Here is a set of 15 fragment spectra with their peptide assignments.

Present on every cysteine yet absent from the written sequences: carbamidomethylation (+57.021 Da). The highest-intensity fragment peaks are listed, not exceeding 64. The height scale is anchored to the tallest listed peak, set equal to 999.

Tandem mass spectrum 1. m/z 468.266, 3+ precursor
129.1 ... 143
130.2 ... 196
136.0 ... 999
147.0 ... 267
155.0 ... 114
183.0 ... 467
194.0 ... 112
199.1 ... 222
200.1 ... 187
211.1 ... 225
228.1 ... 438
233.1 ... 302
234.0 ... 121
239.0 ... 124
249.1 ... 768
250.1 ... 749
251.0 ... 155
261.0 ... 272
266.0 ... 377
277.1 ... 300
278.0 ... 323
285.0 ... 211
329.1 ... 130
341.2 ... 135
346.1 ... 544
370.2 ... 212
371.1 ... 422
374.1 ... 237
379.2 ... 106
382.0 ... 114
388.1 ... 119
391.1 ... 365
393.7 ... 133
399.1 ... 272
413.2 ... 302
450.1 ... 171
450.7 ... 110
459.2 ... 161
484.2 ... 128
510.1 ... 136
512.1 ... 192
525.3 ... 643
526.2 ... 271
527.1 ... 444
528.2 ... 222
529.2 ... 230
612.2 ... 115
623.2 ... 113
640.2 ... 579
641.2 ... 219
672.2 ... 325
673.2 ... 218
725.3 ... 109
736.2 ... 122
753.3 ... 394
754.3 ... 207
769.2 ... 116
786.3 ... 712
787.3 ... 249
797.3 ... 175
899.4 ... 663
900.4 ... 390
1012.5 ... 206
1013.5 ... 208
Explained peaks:
147.0  y1
388.1  y3
525.3  y4
672.2  y5
786.3  y6
393.7  y6++
899.4  y7
450.1  y7++
1012.5  y8
228.1  b2
391.1  b3
370.2  y3-H2O
211.1  b2-NH3
374.1  b3-NH3
136.0  imm. Y
526.2  y4 isotope
787.3  y6 isotope
900.4  y7 isotope
ID: LNYLLNFHQIK
Confidence in the match: 99%
Theoretical neutral mass: 1401.7769 Da | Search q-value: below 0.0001 | Source protein: Cupin 4 (Tery_3032, Q10ZZ1) | Residues: 45-55 | Protein's organism: Trichodesmium erythraeum

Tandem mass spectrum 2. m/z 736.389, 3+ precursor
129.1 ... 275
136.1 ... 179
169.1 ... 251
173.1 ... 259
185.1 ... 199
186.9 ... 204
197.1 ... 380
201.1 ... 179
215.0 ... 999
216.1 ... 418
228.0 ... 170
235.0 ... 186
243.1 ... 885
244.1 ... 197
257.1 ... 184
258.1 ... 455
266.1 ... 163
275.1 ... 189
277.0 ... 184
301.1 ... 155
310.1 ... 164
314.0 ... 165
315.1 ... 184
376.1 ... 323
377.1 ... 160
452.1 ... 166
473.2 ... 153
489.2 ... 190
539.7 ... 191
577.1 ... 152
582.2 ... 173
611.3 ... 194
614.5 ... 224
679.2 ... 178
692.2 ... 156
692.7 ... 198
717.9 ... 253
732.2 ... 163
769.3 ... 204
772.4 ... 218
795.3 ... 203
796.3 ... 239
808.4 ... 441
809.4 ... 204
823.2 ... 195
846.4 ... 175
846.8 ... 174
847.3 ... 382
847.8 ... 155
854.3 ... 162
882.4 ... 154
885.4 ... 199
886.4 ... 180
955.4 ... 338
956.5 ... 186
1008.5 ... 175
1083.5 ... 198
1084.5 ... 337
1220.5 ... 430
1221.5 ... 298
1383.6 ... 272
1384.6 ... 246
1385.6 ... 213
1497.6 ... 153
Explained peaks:
275.1  y2
376.1  y3
489.2  y4
808.4  y7
955.4  y8
1083.5  y9
1220.5  y10
611.3  y10++
1383.6  y11
692.2  y11++
847.3  y14++
243.1  b2
314.0  b3
257.1  y2-H2O
215.0  a2
129.1  y1-H2O or y2-H2O++
258.1  y2-NH3 or b5++
136.1  imm. Y
809.4  y7 isotope
956.5  y8 isotope
1221.5  y10 isotope
1384.6  y11 isotope
ID: LEANSPVIYHQFGYVLTQK
Confidence in the match: 99%
Theoretical neutral mass: 2206.1423 Da | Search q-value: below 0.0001 | Source protein: Glycosyl transferase, family 2 (Tery_1492, Q115P5) | Residues: 245-263 | Protein's organism: Trichodesmium erythraeum

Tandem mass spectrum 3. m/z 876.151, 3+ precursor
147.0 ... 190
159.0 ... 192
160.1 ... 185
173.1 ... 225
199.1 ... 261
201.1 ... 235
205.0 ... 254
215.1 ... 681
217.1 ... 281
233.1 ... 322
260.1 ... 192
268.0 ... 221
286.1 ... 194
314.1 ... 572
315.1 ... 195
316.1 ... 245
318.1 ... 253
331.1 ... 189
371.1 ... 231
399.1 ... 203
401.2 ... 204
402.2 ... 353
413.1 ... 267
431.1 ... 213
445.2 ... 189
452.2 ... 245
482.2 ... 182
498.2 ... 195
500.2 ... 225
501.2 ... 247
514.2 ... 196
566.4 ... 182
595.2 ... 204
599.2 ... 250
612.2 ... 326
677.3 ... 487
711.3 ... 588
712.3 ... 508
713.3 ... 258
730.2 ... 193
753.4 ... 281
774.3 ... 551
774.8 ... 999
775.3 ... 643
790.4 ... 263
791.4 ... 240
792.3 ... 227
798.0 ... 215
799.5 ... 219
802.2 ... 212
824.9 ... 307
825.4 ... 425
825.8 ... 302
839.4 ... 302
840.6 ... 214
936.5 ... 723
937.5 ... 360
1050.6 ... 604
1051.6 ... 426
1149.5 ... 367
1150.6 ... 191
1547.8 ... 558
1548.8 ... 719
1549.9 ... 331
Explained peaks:
147.0  y1
260.1  y2
331.1  y3
402.2  y4
501.2  y5
711.3  y7
839.4  y8
936.5  y9
1050.6  y10
1149.5  y11
1547.8  y15
774.8  y15++
825.4  y16++
233.1  b2
318.1  b6++
401.2  b4-H2O
730.2  b14-H2O++
205.0  a2
314.1  y3-NH3 or b3-H2O
937.5  y9 isotope
1051.6  y10 isotope
1150.6  y11 isotope
ID: MTVSESETLTPTSLVNPKPLVAAIK
Confidence in the match: 99%
Theoretical neutral mass: 2625.4299 Da | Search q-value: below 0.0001 | Source protein: DNA-directed RNA polymerase subunit beta (rpoB, Q110H1) | Residues: 343-367 | Protein's organism: Trichodesmium erythraeum

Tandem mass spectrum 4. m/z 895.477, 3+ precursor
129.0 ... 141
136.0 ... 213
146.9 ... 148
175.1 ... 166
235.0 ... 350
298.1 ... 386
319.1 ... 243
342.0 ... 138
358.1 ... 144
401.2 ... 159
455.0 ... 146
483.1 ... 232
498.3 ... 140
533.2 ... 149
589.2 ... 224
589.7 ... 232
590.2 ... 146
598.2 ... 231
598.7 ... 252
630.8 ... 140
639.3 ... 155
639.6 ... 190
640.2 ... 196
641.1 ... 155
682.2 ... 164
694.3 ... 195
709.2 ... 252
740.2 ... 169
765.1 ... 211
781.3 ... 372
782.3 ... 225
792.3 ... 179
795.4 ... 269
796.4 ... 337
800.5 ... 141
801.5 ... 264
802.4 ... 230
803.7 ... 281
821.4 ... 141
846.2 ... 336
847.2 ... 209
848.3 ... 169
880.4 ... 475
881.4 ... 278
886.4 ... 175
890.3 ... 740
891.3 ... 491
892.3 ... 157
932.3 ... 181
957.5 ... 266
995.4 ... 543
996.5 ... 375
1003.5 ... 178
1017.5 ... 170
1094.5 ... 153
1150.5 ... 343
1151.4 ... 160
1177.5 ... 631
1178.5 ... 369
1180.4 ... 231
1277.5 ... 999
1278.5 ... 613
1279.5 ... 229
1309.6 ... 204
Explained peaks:
146.9  y1
319.1  y3
694.3  y6
795.4  y7
1180.4  y11
1277.5  y12
639.3  y12++
796.4  y15++
682.2  b7
880.4  b9
995.4  b10
498.3  b10++
1094.5  b11
598.7  b12++
129.0  y1-H2O
1177.5  b12-H2O
781.3  b8 or b16++
881.4  b9 isotope
996.5  b10 isotope
1178.5  b12-H2O isotope
ID: KGGLNPDVVDVTLVPGDNVTFDITAK
Confidence in the match: 99%
Theoretical neutral mass: 2683.4069 Da | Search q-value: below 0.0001 | Source protein: Integrin, beta chain-like (Tery_1890, Q114C8) | Residues: 16-41 | Protein's organism: Trichodesmium erythraeum

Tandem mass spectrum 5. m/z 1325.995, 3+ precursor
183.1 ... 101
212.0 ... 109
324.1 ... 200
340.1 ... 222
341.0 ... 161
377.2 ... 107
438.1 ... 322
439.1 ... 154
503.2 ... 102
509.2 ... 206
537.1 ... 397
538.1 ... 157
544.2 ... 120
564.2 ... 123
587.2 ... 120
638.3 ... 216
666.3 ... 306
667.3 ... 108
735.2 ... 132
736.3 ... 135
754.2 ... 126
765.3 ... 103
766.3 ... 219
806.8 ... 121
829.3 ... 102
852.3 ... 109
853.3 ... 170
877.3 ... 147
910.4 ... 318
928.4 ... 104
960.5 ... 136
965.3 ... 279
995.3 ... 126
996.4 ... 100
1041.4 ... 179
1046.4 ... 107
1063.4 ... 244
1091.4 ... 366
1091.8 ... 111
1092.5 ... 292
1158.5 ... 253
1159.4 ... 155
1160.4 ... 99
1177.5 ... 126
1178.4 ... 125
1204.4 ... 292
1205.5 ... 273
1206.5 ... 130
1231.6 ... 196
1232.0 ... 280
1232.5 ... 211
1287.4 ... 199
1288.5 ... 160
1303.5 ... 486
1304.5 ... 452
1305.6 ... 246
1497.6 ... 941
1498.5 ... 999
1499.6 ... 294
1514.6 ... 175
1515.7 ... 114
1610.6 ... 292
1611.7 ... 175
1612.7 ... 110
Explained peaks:
666.3  y5
765.3  y6
995.3  y8
1158.5  y9
1287.4  y10
1497.6  y12
1610.6  y13
377.2  b4
928.4  b9
1091.4  b10
1204.4  b11
1303.5  b12
1514.6  b14
806.8  b15++
877.3  y7-NH3
1063.4  a10
910.4  b9-H2O or b17-H2O++
667.3  y5 isotope
996.4  y8 isotope
1159.4  y9 isotope
1205.5  b11 isotope
1304.5  b12 isotope
1498.5  y12 isotope
1515.7  b14 isotope
ID: VYGGIVDSHYIVPNPPENVESVLPLEYTEVSEQFR
Confidence in the match: 90%
Theoretical neutral mass: 3974.9578 Da | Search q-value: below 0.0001 | Source protein: Carboxysome shell protein CcmK (ccmK, Q10WQ3) | Residues: 67-101 | Protein's organism: Trichodesmium erythraeum

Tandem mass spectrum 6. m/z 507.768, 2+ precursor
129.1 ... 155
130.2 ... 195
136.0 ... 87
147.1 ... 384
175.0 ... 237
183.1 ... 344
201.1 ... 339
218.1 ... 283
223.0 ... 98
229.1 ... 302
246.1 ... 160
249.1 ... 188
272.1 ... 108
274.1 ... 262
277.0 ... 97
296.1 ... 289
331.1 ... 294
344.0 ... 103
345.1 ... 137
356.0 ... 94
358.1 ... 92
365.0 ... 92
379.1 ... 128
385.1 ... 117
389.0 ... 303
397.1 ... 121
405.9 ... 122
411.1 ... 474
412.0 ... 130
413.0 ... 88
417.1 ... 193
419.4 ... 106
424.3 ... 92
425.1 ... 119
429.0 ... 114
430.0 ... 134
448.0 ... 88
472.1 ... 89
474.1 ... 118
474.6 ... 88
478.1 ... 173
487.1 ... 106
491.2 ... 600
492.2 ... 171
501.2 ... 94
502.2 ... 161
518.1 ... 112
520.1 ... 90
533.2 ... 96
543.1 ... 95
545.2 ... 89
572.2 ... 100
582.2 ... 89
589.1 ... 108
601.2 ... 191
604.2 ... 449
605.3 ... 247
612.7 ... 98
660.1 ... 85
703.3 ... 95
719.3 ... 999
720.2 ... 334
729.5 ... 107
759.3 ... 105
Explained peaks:
147.1  y1
218.1  y2
331.1  y3
491.2  y4
246.1  y4++
604.2  y5
719.3  y6
183.1  b2
296.1  b3
411.1  b4
129.1  y1-H2O
201.1  y2-NH3
412.0  b4 isotope
492.2  y4 isotope
720.2  y6 isotope
ID: (pyro)-QALDICLAK
Confidence in the match: 99%
Theoretical neutral mass: 1013.5216 Da | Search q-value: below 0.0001 | Source protein: 6-phosphogluconolactonase (pgl, Q118T7) | Residues: 17-25 | Protein's organism: Trichodesmium erythraeum

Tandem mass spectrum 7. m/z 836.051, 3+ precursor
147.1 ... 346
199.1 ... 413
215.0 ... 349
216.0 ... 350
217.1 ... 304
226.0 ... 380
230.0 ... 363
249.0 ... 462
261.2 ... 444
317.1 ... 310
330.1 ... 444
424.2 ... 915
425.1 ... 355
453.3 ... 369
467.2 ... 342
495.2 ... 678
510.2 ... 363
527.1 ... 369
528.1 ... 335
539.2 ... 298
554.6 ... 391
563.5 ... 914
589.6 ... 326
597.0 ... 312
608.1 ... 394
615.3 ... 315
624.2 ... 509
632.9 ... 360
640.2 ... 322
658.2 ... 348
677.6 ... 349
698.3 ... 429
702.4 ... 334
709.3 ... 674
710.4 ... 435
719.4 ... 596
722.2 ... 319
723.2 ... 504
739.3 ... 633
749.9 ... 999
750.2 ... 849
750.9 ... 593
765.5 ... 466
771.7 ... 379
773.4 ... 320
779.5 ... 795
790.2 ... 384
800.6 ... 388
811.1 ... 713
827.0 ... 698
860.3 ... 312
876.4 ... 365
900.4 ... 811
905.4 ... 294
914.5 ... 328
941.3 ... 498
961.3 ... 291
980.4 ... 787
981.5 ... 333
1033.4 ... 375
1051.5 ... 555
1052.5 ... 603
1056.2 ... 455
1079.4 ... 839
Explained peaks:
147.1  y1
261.2  y2
424.2  y3
495.2  y4
709.3  y6
980.4  y9
1051.5  y10
249.0  b2
467.2  b4
739.3  b7
941.3  b9
905.4  y8-H2O
425.1  y3 isotope
981.5  y9 isotope
ID: M(ox)TAM(ox)SNASDNASELAGTLTLAYNK
Confidence in the match: 99%
Theoretical neutral mass: 2505.1363 Da | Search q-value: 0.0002 | Source protein: ATP synthase gamma chain (atpG, Q112Z7) | Residues: 271-294 | Protein's organism: Trichodesmium erythraeum

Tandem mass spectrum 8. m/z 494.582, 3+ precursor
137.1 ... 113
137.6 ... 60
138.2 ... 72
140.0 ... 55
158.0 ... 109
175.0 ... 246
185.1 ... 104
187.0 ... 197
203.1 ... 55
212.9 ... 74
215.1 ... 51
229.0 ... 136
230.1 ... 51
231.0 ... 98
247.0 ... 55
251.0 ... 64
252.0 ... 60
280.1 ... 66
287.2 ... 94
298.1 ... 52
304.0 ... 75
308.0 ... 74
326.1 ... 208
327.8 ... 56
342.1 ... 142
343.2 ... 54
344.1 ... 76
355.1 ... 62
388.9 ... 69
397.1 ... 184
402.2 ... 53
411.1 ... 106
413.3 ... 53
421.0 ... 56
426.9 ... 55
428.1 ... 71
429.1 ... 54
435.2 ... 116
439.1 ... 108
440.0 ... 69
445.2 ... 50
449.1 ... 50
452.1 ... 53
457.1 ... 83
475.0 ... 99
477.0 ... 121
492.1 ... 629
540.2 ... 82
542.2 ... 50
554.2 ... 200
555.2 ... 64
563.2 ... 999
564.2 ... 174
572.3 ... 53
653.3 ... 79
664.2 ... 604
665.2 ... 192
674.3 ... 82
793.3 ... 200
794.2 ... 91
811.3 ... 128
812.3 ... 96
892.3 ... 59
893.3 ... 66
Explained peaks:
175.0  y1
435.2  y3
492.1  y4
563.2  y5
664.2  y6
811.3  y7
231.0  b2
344.1  b3
457.1  b4
572.3  b5
158.0  y1-NH3
475.0  y4-NH3
793.3  y7-H2O
397.1  y7-H2O++
893.3  y8-NH3
326.1  b3-H2O
439.1  b4-H2O
554.2  b5-H2O
653.3  b6-H2O
203.1  a2
555.2  b5-H2O isotope
564.2  y5 isotope
665.2  y6 isotope
794.2  y7-H2O isotope
ID: ETLLDVFTAGMER
Confidence in the match: 99%
Theoretical neutral mass: 1480.7232 Da | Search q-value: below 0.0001 | Source protein: Peptidase M16C associated (Tery_1179, Q116N7) | Residues: 945-957 | Protein's organism: Trichodesmium erythraeum

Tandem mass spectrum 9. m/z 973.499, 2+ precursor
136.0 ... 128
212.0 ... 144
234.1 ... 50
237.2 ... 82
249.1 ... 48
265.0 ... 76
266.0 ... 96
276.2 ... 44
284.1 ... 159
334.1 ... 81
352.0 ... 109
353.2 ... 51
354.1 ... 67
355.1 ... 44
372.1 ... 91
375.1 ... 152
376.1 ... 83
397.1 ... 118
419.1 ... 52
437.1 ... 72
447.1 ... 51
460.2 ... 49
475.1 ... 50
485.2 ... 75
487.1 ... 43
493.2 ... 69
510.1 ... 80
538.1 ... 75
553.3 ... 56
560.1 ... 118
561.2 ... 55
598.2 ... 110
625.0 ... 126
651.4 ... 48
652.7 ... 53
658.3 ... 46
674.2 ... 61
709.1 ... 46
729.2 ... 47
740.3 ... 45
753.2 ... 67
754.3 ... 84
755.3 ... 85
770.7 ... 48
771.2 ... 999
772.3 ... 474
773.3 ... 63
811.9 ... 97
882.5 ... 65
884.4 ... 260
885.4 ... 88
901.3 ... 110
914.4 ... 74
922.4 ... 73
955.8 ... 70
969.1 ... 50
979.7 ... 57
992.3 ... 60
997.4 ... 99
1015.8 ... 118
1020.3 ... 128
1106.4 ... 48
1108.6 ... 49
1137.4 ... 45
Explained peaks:
234.1  y2
397.1  y3
560.1  y4
771.2  y6
884.4  y7
997.4  y8
753.2  y6-H2O
754.3  y6-NH3
284.1  b3-H2O
447.1  b4-H2O
437.1  a4
136.0  imm. Y
772.3  y6 isotope
885.4  y7 isotope
ID: LSTYLNEQLLPNYYSK
Confidence in the match: 90%
Theoretical neutral mass: 1944.9833 Da | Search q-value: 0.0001 | Source protein: Uncharacterized protein (Tery_1093, Q116W5) | Residues: 770-785 | Protein's organism: Trichodesmium erythraeum

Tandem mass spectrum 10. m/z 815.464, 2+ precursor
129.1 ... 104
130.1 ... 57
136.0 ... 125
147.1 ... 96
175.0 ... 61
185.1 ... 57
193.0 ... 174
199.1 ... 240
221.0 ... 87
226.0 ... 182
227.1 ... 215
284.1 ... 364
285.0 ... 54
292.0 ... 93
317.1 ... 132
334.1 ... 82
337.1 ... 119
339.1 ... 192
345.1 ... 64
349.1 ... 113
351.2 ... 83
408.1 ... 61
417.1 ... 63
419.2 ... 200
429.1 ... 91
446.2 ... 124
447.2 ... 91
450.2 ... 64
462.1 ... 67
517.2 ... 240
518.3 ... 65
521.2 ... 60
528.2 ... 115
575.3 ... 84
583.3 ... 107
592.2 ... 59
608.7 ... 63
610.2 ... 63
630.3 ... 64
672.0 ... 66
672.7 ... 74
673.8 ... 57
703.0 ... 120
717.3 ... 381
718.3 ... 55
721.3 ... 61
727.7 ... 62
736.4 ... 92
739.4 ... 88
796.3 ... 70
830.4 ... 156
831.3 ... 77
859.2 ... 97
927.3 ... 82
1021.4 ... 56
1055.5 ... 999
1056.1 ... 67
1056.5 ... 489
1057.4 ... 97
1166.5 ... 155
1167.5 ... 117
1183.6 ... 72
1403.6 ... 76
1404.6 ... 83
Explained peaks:
147.1  y1
317.1  y3
446.2  y4
517.2  y5
630.3  y6
717.3  y7
830.4  y8
1055.5  y10
528.2  y10++
1183.6  y11
592.2  y11++
1403.6  y13
227.1  b2
284.1  b3
447.2  b4
575.3  b5
129.1  y1-H2O
583.3  y11-H2O++
199.1  a2
419.2  a4
429.1  b4-H2O or y4-NH3
1166.5  b11-H2O or y11-NH3
136.0  imm. Y
518.3  y5 isotope
718.3  y7 isotope
831.3  y8 isotope
1404.6  y13 isotope
ID: ILGYQPQISLAEGLK
Confidence in the match: 99%
Theoretical neutral mass: 1628.9138 Da | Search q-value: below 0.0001 | Source protein: NAD-dependent epimerase/dehydratase (Tery_2514, Q111V4) | Residues: 291-305 | Protein's organism: Trichodesmium erythraeum

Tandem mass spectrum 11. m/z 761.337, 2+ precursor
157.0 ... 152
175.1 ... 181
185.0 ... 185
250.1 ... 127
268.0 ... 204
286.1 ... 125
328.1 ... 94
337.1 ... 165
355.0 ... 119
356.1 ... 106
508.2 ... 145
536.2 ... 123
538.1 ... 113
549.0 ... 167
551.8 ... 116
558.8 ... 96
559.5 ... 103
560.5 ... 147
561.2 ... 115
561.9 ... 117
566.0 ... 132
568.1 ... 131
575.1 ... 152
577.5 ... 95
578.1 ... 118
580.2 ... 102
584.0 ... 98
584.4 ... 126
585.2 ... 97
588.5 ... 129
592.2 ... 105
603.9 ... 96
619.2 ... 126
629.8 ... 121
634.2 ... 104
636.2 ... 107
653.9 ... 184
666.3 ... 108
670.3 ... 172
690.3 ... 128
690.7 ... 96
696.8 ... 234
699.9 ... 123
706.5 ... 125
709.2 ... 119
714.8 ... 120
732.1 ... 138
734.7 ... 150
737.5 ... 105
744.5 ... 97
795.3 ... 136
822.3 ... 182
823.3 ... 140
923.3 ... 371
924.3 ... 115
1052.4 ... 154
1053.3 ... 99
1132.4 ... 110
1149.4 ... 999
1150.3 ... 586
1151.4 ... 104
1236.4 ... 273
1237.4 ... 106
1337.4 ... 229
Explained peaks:
175.1  y1
508.2  y4
636.2  y5
822.3  y6
923.3  y7
1052.4  y8
1149.4  y9
575.1  y9++
1236.4  y10
1337.4  y11
185.0  b2
286.1  b3
1132.4  y9-NH3
268.0  b3-H2O
355.0  b4-H2O
157.0  a2 or y1-H2O
619.2  y5-NH3 or y10++
924.3  y7 isotope
1053.3  y8 isotope
1150.3  y9 isotope
1237.4  y10 isotope
ID: SPTSPETWQMSDR
Confidence in the match: 99%
Theoretical neutral mass: 1520.6566 Da | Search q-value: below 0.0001 | Source protein: AMP-dependent synthetase and ligase (Tery_1829, Q114I9) | Residues: 7-19 | Protein's organism: Trichodesmium erythraeum

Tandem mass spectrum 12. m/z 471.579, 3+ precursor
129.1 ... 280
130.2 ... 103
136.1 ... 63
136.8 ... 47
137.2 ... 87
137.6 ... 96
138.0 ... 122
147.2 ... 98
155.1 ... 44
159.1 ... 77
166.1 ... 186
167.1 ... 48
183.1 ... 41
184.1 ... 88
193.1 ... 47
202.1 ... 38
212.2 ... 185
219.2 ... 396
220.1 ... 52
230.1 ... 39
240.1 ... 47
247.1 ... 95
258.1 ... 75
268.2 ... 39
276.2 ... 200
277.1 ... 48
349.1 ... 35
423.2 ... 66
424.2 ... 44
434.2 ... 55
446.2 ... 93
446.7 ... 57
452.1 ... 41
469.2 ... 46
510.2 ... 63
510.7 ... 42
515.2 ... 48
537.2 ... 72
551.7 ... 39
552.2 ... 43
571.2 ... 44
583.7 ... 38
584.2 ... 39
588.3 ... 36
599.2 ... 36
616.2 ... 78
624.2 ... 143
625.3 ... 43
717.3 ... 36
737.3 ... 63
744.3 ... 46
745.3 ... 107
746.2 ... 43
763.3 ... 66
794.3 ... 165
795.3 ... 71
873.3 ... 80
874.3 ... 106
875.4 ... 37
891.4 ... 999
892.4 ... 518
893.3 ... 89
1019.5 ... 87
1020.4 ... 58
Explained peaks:
147.2  y1
276.2  y2
423.2  y3
212.2  y3++
537.2  y4
624.2  y5
737.3  y6
794.3  y7
891.4  y8
446.2  y8++
1019.5  y9
510.2  y9++
583.7  y10++
247.1  b2
129.1  y1-H2O
258.1  y2-H2O
873.3  y8-H2O
874.3  y8-NH3
219.2  a2
625.3  y5 isotope
795.3  y7 isotope
875.4  y8-NH3 isotope
892.4  y8 isotope
1020.4  y9 isotope
ID: FVM(ox)KPGLSNFEK
Confidence in the match: 99%
Theoretical neutral mass: 1411.7170 Da | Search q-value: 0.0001

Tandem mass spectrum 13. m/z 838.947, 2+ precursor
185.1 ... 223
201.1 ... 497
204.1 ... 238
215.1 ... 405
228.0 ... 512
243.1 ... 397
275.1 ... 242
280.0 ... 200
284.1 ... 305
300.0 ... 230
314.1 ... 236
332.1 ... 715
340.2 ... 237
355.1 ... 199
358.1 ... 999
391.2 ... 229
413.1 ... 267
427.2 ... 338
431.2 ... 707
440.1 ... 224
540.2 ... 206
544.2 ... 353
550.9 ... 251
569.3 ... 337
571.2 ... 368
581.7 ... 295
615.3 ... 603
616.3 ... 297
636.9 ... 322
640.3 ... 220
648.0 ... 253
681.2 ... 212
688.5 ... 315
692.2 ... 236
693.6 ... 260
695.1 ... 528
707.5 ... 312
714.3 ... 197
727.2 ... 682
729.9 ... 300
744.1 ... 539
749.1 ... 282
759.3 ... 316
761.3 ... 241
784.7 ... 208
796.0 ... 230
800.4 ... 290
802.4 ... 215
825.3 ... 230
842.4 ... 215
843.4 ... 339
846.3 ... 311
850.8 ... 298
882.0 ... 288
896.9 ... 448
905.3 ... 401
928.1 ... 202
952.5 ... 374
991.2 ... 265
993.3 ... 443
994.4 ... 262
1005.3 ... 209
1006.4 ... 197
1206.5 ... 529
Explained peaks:
204.1  y2
275.1  y3
332.1  y4
431.2  y5
544.2  y6
615.3  y7
714.3  y8
842.4  y9
1206.5  y12
243.1  b2
358.1  b3
314.1  y4-H2O
413.1  y5-H2O
340.2  b3-H2O
540.2  b5-H2O
215.1  a2
616.3  y7 isotope
ID: LEDLSNYQVAIVGAGK
Confidence in the match: 99%
Theoretical neutral mass: 1675.8781 Da | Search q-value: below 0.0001 | Source protein: Glutamyl-tRNA reductase (hemA, Q117I4) | Residues: 177-192 | Protein's organism: Trichodesmium erythraeum

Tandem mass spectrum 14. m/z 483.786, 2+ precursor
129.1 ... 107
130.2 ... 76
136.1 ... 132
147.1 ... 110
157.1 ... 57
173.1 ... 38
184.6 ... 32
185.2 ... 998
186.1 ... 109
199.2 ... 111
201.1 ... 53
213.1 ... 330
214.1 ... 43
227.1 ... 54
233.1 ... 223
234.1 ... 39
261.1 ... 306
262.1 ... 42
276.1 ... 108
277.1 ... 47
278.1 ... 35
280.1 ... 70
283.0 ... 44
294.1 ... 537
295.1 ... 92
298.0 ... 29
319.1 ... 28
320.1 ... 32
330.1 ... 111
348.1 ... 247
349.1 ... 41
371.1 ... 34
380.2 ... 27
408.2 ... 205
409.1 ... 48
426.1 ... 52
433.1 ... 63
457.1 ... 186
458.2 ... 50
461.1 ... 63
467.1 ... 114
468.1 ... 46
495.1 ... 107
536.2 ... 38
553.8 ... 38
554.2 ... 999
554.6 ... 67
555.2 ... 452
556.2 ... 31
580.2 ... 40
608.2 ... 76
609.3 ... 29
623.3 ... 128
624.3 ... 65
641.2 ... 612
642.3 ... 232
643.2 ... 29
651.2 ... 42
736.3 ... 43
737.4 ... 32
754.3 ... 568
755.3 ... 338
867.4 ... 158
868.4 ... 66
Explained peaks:
147.1  y1
294.1  y2
457.1  y3
554.2  y4
641.2  y5
754.3  y6
867.4  y7
213.1  b2
129.1  y1-H2O
276.1  y2-H2O
536.2  y4-H2O
623.3  y5-H2O
736.3  y6-H2O
185.2  a2
136.1  imm. Y
458.2  y3 isotope
642.3  y5 isotope
755.3  y6 isotope
868.4  y7 isotope
ID: VLISPYFK
Confidence in the match: 99%
Theoretical neutral mass: 965.5586 Da | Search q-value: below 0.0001 | Source protein: Bifunctional purine biosynthesis protein PurH (purH, Q116T4) | Residues: 356-363 | Protein's organism: Trichodesmium erythraeum

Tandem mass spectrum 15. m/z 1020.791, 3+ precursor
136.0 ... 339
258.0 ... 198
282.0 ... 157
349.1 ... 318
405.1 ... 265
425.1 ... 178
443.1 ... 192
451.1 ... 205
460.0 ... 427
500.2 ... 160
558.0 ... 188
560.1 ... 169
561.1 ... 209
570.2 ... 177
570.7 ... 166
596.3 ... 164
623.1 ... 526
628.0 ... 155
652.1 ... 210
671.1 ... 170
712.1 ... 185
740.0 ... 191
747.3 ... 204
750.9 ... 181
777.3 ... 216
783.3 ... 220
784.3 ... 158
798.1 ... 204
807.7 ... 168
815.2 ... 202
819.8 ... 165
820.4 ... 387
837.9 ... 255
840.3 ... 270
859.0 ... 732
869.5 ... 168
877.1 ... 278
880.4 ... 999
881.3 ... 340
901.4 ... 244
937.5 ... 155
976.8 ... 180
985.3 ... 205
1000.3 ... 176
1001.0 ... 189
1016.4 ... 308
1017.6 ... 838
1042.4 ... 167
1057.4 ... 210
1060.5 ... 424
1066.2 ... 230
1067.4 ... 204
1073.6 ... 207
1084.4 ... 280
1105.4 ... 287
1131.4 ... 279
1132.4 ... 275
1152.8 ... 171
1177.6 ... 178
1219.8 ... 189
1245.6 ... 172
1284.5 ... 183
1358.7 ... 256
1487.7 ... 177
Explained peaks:
405.1  y3
349.1  y5++
783.3  y6
880.4  y7
1017.6  y8
1131.4  y9
623.1  y10++
901.4  y15++
460.0  b4
1000.3  y8-NH3
443.1  b4-NH3
1057.4  b10-NH3
561.1  a5
747.3  a7
136.0  imm. Y
881.3  y7 isotope
ID: (pyro)-QGYQEGENANNASDLELLNHPSYQETR
Confidence in the match: 90%
Theoretical neutral mass: 3059.3493 Da | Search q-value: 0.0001 | Source protein: Ribonuclease, Rne/Rng family (Tery_0483, Q118Y5) | Residues: 457-483 | Protein's organism: Trichodesmium erythraeum

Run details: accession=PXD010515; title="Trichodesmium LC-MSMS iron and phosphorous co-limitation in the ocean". The sample analysed here came from Trichodesmium erythraeum IMS101. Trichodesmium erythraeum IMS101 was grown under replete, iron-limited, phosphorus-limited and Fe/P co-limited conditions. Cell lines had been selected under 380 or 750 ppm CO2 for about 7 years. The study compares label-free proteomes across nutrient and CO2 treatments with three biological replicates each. Proteolysis: trypsin. Mass spectrometer used: Orbitrap Fusion. Expect fragment mass errors of up to 0.5 m/z.